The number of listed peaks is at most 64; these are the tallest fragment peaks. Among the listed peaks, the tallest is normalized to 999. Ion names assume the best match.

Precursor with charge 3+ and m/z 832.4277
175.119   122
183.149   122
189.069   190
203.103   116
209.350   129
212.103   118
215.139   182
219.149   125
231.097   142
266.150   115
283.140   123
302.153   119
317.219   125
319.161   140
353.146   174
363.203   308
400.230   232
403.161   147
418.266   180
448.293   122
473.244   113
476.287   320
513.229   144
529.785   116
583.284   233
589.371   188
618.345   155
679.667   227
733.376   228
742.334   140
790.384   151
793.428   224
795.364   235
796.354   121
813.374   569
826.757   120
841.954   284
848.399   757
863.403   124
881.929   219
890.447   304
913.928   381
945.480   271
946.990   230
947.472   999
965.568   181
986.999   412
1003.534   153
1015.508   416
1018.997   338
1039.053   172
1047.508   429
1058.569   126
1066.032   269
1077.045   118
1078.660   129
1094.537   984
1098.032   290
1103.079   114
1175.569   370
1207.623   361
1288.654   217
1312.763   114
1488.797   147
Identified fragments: 317.219 -> y3 +AVK; 418.266 -> y4 +T; 618.345 -> y6 +EA; 733.376 -> y7 +D; 848.399 -> y8 +D; 947.472 -> y9 +V; 1094.537 -> y10 +F; 1207.623 -> y11 +L; 1488.797 -> y14 +PAI; 793.428 -> y15^2 +P; 841.954 -> y16^2 +P; 231.097 -> b2 +TE; 513.229 -> b5 +PNA; 742.334 -> b7 +TQ; 813.374 -> b8 +A; 1175.569 -> b12; 1288.654 -> b13 +I; 795.364 -> b8-H2O; 796.354 -> b8-NH3; 203.103 -> a2; 826.757 -> prec-NH3^3; 212.103 -> internal PN; 266.150 -> internal APP; 283.140 -> internal PNA; 363.203 -> internal APPP; 476.287 -> internal PPPAI; 583.284 -> internal PNATQA; 589.371 -> internal PPPAIL
Potential peptides:
1. TEPNATQAPPPAILFVDDEATAVK 0.99
Precursor mass error: +0.9 ppm
Protein match: Response regulator (H16_A3117, Q0K729)
Protein positions: 2-25
Organism: Cupriavidus necator
Measured neutral mass: 2494.261 Da
Stretches of unproven order: T1-E2, P3-A5, T6-Q7, P11-A12, E19-A20, A22-K24

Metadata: Origin (species): Cupriavidus necator H16. Sample conditions: strain: H16 (DSM 428); genome: GCA_000009285.2; material: whole cells; setting: chemostat steady state; medium: minimal medium, ammonium limitation (fructose carbon source); dilution rate: 0.20 per hour. The protease here was trypsin. Peptides were fragmented with HCD and the spectra were recorded on Q Exactive HF.